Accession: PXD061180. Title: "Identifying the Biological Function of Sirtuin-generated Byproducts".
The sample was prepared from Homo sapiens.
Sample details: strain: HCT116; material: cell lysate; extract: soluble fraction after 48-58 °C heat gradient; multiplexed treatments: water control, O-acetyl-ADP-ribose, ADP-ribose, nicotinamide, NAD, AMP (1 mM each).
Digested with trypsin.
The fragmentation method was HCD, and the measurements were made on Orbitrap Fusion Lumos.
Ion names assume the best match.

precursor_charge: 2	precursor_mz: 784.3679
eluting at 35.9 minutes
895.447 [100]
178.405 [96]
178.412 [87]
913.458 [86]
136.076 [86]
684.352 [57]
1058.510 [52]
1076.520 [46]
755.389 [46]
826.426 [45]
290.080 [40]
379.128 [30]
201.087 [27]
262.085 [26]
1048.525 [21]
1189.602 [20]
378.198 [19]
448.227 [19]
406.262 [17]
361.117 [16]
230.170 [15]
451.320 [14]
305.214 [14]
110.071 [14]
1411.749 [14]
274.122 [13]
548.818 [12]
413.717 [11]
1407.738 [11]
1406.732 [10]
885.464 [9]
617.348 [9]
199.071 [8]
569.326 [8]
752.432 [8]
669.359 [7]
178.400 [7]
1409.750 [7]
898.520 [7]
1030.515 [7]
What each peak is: 895.447 is b6-H2O, 913.458 is b6, 136.076 is immonium Y, 684.352 is b3, 1058.510 is b7-H2O, 1076.520 is b7, 755.389 is b4, 826.426 is b5, 290.080 is internal-C[Carbamidomethyl]E, 379.128 is y3, 201.087 is y2-H2O, 262.085 is internal-C[Carbamidomethyl]E-CO, 1048.525 is a7, 1189.602 is b8, 406.262 is b1, 361.117 is y3-H2O, 305.214 is cleaved tag, 274.122 is internal-IC[Carbamidomethyl], 885.464 is a6, 569.326 is b2
Putative peptide: [TMTpro]-TYDAASYIC[Carbamidomethyl]EA (99%)
Modifications: a TMTpro tag on the N-terminus and carbamidomethylation on C9 | Chemical formula: C62[13C]7H103N13[15N]2O24S | Error: +1.0 ppm | Cleavages seen: 8 of 10 | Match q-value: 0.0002 | Protein: Lamina-associated polypeptide 2, isoform alpha (TMPO, P42166) | Termini: one end was not made by the enzyme